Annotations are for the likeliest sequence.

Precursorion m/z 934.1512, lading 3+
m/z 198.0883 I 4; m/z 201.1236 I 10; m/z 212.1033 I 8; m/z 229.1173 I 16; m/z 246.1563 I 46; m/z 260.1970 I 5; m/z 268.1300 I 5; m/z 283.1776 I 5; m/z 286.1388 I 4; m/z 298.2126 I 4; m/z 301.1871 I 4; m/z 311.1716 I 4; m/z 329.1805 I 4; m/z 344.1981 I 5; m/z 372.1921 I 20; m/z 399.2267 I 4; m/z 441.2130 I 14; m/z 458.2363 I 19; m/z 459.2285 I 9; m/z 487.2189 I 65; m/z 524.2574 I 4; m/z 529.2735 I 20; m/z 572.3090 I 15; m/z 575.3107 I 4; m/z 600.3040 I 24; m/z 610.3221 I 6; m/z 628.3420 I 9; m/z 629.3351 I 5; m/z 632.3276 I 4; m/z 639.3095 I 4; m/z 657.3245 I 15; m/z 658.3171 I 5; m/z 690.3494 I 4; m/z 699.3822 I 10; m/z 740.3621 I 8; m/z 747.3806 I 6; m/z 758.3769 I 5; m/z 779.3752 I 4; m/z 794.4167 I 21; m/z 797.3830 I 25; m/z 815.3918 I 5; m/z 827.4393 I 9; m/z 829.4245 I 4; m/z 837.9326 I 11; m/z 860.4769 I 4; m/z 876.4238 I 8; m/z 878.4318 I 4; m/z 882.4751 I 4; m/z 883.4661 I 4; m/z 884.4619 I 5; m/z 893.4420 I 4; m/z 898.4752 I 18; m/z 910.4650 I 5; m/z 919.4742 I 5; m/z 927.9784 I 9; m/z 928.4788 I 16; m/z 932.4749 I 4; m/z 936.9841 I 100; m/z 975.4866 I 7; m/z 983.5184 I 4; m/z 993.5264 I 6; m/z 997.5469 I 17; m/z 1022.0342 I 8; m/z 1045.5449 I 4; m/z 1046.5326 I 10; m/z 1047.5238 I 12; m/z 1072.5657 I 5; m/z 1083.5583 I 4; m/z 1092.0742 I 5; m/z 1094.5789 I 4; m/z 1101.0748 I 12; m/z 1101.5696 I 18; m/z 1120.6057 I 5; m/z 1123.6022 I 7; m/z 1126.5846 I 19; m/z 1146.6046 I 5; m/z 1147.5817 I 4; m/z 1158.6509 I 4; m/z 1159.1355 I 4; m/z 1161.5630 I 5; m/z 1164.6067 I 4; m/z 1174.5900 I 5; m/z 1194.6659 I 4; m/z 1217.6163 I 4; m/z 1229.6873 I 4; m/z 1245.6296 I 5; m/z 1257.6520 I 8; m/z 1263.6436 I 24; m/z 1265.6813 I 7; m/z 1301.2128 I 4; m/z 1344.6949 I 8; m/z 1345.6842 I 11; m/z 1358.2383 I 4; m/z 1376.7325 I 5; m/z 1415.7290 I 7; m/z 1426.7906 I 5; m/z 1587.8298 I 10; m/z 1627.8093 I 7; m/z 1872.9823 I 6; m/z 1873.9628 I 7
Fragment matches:
* 246.1563 = y2
* 458.2363 = y4
* 529.2735 = y5
* 628.3420 = y6
* 699.3822 = y7
* 827.4393 = y8
* 898.4752 = y9
* 997.5469 = y10
* 1263.6436 = y12
* 632.3276 = y12++
* 1376.7325 = y13
* 1587.8298 = y15
* 794.4167 = y15++
* 936.9841 = y18++
* 993.5264 = y19++
* 1022.0342 = y20++
* 1072.5657 = y21++
* 1101.0748 = y22++
* 372.1921 = b3
* 487.2189 = b4
* 600.3040 = b5
* 657.3245 = b6
* 758.3769 = b7
* 815.3918 = b8
* 928.4788 = b9
* 1126.5846 = b11
* 837.9326 = b16++
* 441.2130 = y4-NH3
* 1245.6296 = y12-H2O
* 927.9784 = y18-H2O++
* 1092.0742 = y22-H2O++
* 639.3095 = b6-H2O
* 740.3621 = b7-H2O
* 797.3830 = b8-H2O
* 910.4650 = b9-H2O
* 829.4245 = b16-NH3++
* 893.4420 = b17-H2O++
* 344.1981 = a3
* 459.2285 = a4
* 572.3090 = a5
* 629.3351 = a6
* 201.1236 = int LD-CO
* 212.1033 = int PN
* 229.1173 = int LD
* 286.1388 = int DIG
* 329.1805 = int IGTG
* 399.2267 = int LDIG
* 610.3221 = int PTSPNL
* 1101.5696 = y22++ isotope
Ranked matches:
* (-17.03)-QFLDIGTGIPTSPNLHEVAQAVAPDAR, probability 0.99
Mods: cyclisation to pyroglutamate on the N-terminus
Intensity explained: 73%
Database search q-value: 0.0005
Precursor neutral mass: 2799.432 Da

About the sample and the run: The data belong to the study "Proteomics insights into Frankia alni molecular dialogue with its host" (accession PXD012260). The material is from Frankia alni ACN14a. Recorded for this sample: strain: ACN14a. For digestion, trypsin was used. Acquired on Q Exactive.